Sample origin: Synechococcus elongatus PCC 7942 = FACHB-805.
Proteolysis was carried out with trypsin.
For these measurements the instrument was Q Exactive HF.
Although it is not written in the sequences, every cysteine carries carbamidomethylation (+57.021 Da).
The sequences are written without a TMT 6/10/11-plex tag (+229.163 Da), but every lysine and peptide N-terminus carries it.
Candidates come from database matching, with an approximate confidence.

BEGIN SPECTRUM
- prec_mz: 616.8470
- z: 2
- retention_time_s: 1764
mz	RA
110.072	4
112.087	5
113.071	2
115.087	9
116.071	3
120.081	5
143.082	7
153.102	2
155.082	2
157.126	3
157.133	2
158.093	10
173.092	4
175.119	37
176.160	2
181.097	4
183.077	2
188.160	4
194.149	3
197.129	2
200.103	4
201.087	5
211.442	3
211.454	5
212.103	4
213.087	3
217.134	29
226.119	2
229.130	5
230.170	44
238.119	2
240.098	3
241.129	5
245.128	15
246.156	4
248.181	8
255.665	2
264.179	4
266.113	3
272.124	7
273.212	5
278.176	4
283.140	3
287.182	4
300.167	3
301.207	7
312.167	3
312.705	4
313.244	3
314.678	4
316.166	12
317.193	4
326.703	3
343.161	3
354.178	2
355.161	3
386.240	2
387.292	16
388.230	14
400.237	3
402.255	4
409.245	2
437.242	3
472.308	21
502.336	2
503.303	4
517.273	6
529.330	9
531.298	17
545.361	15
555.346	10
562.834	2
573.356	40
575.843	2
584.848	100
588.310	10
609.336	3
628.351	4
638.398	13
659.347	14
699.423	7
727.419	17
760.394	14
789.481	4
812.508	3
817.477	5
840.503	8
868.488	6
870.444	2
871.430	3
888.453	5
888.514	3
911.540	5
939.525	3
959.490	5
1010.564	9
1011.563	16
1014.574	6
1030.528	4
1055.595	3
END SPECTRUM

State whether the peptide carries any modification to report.
Yes, the peptide has oxidation on M8.

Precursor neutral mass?
The value is 1231.679 Da, the product of (m/z − 1.00728) and 2.

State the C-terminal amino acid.
It is arginine (R).

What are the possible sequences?
1. ATEPVLAM(ox)R (near certain)

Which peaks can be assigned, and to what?
112.087 [imm(R-NH3)], 158.093 [y1-NH3], 175.119 [y1], 230.170 [intact tag], 245.128 [y4-NH3²⁺], 273.212 [a1], 301.207 [b1], 402.255 [b2], 503.303 [a3], 531.298 [b3], 584.848 [precursor-CH4SO²⁺], 628.351 [b4], 638.398 [y6-CH4SO], 699.423 [a5], 727.419 [b5], 812.508 [a6], 840.503 [b6], 868.488 [y8-CH4SO], 911.540 [b7]

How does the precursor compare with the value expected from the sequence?
The calculated m/z comes out at 616.8472, for an error of -0.2 ppm.